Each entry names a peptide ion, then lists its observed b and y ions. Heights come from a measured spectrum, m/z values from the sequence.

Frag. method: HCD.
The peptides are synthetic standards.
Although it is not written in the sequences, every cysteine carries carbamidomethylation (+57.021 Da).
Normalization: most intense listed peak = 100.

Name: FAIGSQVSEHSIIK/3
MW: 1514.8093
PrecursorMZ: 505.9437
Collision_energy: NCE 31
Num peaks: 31
147.113 47 y1
187.144 4 y3(2+)
219.113 100 b2
260.197 21 y2
299.190 3 y5(2+)
332.197 3 b3
363.711 1 y6(2+)
373.281 6 y3
389.218 2 b4
407.227 6 y7(2+)
456.761 6 y8(2+)
460.313 15 y4
476.250 1 b5
520.790 8 y9(2+)
564.306 20 y10(2+)
592.817 75 y11(2+)
597.372 15 y5
604.309 2 b6
628.817 1 b12(2+)
649.359 38 y12(2+)
684.878 14 y13(2+)
703.377 1 b7
726.414 13 y6
790.409 1 b8
813.446 74 y7
912.515 34 y8
1040.573 9 y9
1056.511 1 b10
1127.605 6 y10
1184.627 14 y11
1256.627 1 b12

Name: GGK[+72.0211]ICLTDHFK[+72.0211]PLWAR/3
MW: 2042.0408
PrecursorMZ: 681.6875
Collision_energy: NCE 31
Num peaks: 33
115.050 7 b2
175.119 13 y1
246.156 7 y2
315.166 100 b3
321.690 2 y5(2+)
421.748 1 y6(2+)
428.250 5 b4
432.235 6 y3
495.282 1 y7(2+)
527.753 1 b9(2+)
545.319 3 y4
563.811 14 y8(2+)
588.281 1 b5
621.325 5 y9(2+)
642.372 39 y5
671.849 16 y10(2+)
701.365 4 b6
728.391 15 y11(2+)
749.872 1 b12(2+)
802.413 1 b7
842.488 14 y6
917.440 1 b8
965.006 1 y14(2+)
989.557 13 y7
993.517 3 y15(2+)
1054.499 1 b9
1126.616 6 y8
1201.567 1 b10
1241.643 5 y9
1342.690 5 y10
1455.774 2 y11
1498.736 1 b12
1611.820 1 b13

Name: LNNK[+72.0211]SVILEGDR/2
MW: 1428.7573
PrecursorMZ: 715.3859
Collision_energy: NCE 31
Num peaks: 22
175.119 34 y1
228.134 41 b2
290.146 5 y2
342.177 19 b3
347.167 32 y3
476.210 29 y4
542.293 18 b4
544.801 4 y9(2+)
589.294 59 y5
601.822 2 y10(2+)
629.325 3 b5
658.844 2 y11(2+)
702.378 59 y6
728.394 4 b6
801.446 39 y7
841.478 2 b7
888.479 100 y8
1083.604 6 b9
1088.595 22 y9
1140.626 1 b10
1202.638 22 y10
1316.680 3 y11

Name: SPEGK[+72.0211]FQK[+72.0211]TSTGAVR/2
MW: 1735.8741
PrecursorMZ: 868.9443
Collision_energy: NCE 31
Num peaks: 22
175.119 80 y1
185.092 71 b2
274.187 2 y2
314.135 12 b3
345.224 6 y3
402.246 12 y4
503.294 5 y5
510.278 5 y9(2+)
571.272 15 b5
590.326 83 y6
691.373 88 y7
712.381 5 y12(2+)
718.341 16 b6
732.354 46 b13(2+)
825.428 26 y14(2+)
891.489 45 y8
1019.548 73 y9
1166.616 100 y10
1234.595 20 b10
1423.754 85 y12
1552.797 9 y13
1562.770 9 b14

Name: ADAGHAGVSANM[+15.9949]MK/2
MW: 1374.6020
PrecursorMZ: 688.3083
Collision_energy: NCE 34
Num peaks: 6
147.113 100 y1
187.071 13 b2
258.108 11 b3
315.130 4 b4
610.269 3 y5
679.316 11 b8

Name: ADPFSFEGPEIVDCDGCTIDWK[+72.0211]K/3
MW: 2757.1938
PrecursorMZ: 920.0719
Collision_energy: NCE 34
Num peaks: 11
147.113 70 y1
187.071 54 b2
284.124 97 b3
347.229 100 y2
533.308 67 y3
648.335 99 y4
665.293 53 b6
761.419 34 y5
794.336 42 b7
851.357 37 b8
862.467 59 y6

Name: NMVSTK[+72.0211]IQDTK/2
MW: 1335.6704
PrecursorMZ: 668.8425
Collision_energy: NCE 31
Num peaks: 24
147.113 19 y1
246.091 100 b2
248.160 31 y2
302.669 1 y5(2+)
345.159 53 b3
363.187 16 y3
432.191 1 b4
453.251 1 y7(2+)
487.752 2 b8(2+)
491.246 23 y4
496.767 3 y8(2+)
533.239 1 b5
545.266 3 b9(2+)
546.301 2 y9(2+)
604.330 43 y5
733.355 1 b6
804.446 24 y6
905.494 30 y7
974.498 8 b8
992.526 97 y8
1089.525 12 b9
1091.594 66 y9
1190.572 2 b10
1222.635 2 y10

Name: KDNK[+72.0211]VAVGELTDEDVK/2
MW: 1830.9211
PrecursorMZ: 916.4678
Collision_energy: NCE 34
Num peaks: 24
147.113 73 y1
244.129 13 b2
246.181 83 y2
358.172 12 b3
361.208 26 y3
490.251 49 y4
558.288 28 b4
605.278 23 y5
657.357 49 b5
706.325 22 y6
728.394 45 b6
819.409 18 y7
827.462 43 b7
884.484 9 b8
948.452 8 y8
1005.474 80 y9
1013.526 29 b9
1104.542 38 y10
1126.610 12 b10
1175.579 100 y11
1274.647 34 y12
1586.754 22 b14
1588.807 12 y14
1703.833 7 y15

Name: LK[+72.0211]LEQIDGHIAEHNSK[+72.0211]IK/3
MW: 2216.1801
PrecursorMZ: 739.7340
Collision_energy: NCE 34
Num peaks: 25
147.113 30 y1
260.197 16 y2
314.207 100 b2
427.292 17 b3
460.313 10 y3
547.345 13 y4
556.309 4 y9(2+)
624.838 14 y10(2+)
653.349 25 y11(2+)
661.388 15 y5
710.863 15 y12(2+)
767.405 22 y13(2+)
798.447 25 y6
831.434 16 y14(2+)
879.444 8 b15(2+)
895.955 37 y15(2+)
927.489 14 y7
952.497 71 y16(2+)
979.503 4 b16(2+)
998.527 60 y8
1052.555 5 y17(2+)
1111.611 26 y9
1248.670 5 y10
1305.691 16 y11
1420.718 22 y12

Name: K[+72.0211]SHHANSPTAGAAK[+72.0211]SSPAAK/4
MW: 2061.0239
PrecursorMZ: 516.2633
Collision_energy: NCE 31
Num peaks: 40
147.113 25 y1
193.624 4 y4(2+)
218.150 17 y2
280.656 1 y6(2+)
288.155 6 b2
289.187 4 y3
317.159 2 b5(2+)
374.180 5 b6(2+)
380.714 26 y7(2+)
386.240 57 y4
387.520 4 b11(3+)
416.232 20 y8(2+)
417.696 16 b7(2+)
425.214 4 b3
439.233 1 y14(3+)
466.223 12 b8(2+)
473.272 38 y5
480.261 5 y10(2+)
501.583 1 b14(3+)
552.265 10 b10(2+)
560.304 90 y6
562.273 1 b4
580.776 100 b11(2+)
592.299 1 y18(3+)
616.294 52 b12(2+)
633.310 3 b5
639.313 3 b19(3+)
651.813 14 b13(2+)
747.353 9 b6
751.871 4 b14(2+)
760.420 31 y7
831.457 13 y8
834.385 21 b7
902.494 2 y9
959.516 3 y10
1032.486 2 b9
1103.523 4 b10
1131.600 1 y12
1160.544 2 b11
1302.619 1 b13

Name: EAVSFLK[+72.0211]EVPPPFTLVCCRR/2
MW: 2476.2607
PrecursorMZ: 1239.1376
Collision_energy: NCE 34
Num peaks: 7
175.119 100 y1
201.087 17 b2
300.155 19 b3
534.256 50 b5
647.340 50 b6
847.456 65 b7
976.499 37 b8

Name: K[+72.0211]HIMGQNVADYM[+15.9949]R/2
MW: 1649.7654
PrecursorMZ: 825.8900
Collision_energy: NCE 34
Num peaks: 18
175.119 9 y1
322.154 2 y2
338.182 100 b2
451.266 40 b3
485.218 8 y3
582.307 6 b4
600.245 2 y4
671.282 4 y5
725.832 6 y12(2+)
767.387 2 b6
881.430 3 b7
884.393 3 y7
980.498 3 b8
1012.452 2 y8
1069.473 12 y9
1166.562 3 b10
1200.514 19 y10
1313.598 17 y11

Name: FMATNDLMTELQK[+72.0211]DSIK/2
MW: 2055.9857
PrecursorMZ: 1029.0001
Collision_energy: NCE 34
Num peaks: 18
147.113 43 y1
260.197 6 y2
279.116 94 b2
347.229 33 y3
350.153 26 b3
462.256 35 y4
662.372 63 y5
680.271 9 b6
790.430 44 y6
793.355 7 b7
903.515 67 y7
1032.557 47 y8
1133.605 100 y9
1264.645 91 y10
1377.729 30 y11
1492.756 19 y12
1606.799 18 y13
1707.847 11 y14

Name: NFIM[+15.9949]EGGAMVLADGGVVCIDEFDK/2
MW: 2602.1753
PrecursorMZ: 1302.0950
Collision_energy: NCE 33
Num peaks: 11
147.113 34 y1
262.119 58 b2
262.140 28 y2
375.203 96 b3
409.208 30 y3
522.238 44 b4
538.251 39 y4
653.278 100 y5
766.362 41 y6
836.361 44 b8
1181.551 21 y10